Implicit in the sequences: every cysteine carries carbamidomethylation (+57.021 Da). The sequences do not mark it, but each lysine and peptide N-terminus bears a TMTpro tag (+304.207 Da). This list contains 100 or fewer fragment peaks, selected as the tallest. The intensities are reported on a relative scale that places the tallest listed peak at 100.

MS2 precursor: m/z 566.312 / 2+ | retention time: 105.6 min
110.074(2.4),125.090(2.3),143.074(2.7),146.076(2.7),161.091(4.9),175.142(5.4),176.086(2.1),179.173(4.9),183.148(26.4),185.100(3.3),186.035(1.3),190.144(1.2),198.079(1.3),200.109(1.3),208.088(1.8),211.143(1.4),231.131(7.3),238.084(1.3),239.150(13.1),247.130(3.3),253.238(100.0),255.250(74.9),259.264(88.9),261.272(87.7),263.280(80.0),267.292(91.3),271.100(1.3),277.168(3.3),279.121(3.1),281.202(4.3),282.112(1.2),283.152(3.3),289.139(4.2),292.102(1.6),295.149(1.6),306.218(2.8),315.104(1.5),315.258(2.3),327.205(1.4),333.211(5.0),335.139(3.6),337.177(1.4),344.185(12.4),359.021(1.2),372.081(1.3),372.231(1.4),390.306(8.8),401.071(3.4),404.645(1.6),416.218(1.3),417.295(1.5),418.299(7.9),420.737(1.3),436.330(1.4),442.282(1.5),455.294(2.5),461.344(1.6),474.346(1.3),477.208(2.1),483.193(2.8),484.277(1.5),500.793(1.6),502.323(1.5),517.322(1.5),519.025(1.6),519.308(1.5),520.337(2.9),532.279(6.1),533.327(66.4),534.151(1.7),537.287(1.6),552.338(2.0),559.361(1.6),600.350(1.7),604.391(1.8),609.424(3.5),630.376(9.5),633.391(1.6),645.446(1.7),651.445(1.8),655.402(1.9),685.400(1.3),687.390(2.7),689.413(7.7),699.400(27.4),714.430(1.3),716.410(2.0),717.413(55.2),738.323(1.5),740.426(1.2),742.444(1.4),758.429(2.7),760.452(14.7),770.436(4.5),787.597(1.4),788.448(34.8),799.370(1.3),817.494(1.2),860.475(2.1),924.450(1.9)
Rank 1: IDPSAPLD
Certainty: 0.98
Elemental formula: C44[13C]7H83N9[15N]2O17 | Calculated mass: 1130.6144 Da | Explained intensity: 25% | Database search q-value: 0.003 | Observed mass: 1130.609 Da | Peptide ends: one end was not made by the enzyme
Ions assigned:
533.327  b2
717.413  b4
788.448  b5
699.400  b4-H2O
760.452  a5
344.185  y3
630.376  b3
390.306  a1
418.299  b1
689.413  a4
770.436  b5-H2O
247.130  y2

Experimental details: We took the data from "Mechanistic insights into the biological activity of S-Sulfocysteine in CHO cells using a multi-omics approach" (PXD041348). The origin of the sample is Cricetulus griseus. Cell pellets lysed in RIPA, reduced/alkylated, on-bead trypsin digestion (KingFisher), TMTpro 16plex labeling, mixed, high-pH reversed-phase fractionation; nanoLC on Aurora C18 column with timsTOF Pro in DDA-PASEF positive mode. Conditions of this sample: run type: fraction series; strain: CHO-K1 GS; material: cells; extract: tryptic peptides, high pH reversed-phase fraction; fraction: fraction 1. The proteins had been digested by trypsin. What were the spectra measured on? timsTOF Pro.